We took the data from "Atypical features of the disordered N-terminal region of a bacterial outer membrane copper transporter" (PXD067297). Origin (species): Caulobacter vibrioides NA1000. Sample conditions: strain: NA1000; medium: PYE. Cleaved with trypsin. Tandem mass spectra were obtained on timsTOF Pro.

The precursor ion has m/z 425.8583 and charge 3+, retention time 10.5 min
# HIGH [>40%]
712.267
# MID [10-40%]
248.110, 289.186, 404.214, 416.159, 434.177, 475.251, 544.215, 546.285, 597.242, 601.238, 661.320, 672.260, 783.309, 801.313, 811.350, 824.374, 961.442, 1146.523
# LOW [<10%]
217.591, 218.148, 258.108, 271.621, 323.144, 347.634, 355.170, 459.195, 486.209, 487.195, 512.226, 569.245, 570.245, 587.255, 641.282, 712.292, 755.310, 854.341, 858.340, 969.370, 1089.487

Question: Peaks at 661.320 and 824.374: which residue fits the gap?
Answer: The interval measures 163.054 and matches tyrosine (Y), residue mass 163.063.

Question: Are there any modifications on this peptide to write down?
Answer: No modifications to list.

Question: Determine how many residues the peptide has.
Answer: Number of residues: 13.

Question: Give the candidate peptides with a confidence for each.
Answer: EGGAHYDAADAAK
ID confidence: 0.99

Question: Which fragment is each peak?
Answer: b5-H2O(2+) (217.591), y2 (218.148), internal DAA (258.108), y3 (289.186), internal GGAH (323.144), y4 (404.214), b5-H2O (434.177), y5 (475.251), internal AHYD (487.195), y6 (546.285), b6-H2O (597.242), y7 (661.320), b7-H2O (712.267), b8-H2O (783.309), b8 (801.313), y8 (824.374), b9-H2O (854.341), y9 (961.442), b10-H2O (969.370), y11 (1089.487), y12 (1146.523)

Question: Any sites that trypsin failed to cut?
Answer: No, none.